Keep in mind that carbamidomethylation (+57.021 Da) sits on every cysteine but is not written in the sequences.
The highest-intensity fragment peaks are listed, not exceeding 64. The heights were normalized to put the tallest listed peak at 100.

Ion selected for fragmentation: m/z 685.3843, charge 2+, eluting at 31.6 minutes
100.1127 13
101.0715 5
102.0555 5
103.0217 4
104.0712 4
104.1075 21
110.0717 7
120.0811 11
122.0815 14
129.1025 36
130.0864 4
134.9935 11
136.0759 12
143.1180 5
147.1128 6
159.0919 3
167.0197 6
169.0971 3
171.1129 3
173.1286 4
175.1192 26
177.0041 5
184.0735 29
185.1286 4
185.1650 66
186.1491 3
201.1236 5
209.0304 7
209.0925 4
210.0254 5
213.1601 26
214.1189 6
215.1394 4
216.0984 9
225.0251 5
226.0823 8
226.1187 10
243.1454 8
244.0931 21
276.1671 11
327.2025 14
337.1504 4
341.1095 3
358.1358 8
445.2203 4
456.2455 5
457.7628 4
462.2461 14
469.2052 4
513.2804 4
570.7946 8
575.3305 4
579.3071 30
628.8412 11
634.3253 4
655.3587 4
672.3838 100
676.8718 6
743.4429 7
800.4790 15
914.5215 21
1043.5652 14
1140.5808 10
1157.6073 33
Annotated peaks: y5 at 672.3838 | a2 at 185.1650 | y9 at 1157.6073 | y9++ at 579.3071 | b2 at 213.1601 | y1 at 175.1192 | y7 at 914.5215 | int(NE) at 244.0931 | y6 at 800.4790 | y3 at 462.2461 | b3 at 327.2025 | y8 at 1043.5652 | y10++ at 628.8412 | y2 at 276.1671 | y9-NH3 at 1140.5808 | int(NE-CO) at 216.0984 | y9-NH3++ at 570.7946 | int(NE-H2O) at 226.0823 | int(NK) at 243.1454 | int(NEN) at 358.1358 | precursor-NH3++ at 676.8718 | int(VN) at 214.1189 | b4 at 456.2455 | imm. E at 102.0555 | y7++ at 457.7628 | y8-H2O++ at 513.2804 | y5-NH3 at 655.3587 | y4 at 575.3305 | y3-NH3 at 445.2203 | imm. W at 159.0919
Shortlist:
  LVNENKPIWTR (prob. 99%)
Calculated monoisotopic mass: 1368.7514 Da; Precursor mass error: +1.9 ppm; Bonds covered: 10 of 10; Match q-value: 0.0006

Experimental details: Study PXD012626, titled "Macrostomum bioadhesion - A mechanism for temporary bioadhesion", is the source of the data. This one is from Macrostomum lignano. Sample conditions: strain: DV1. Digestion protease: trypsin. Instrument: Q Exactive, HCD.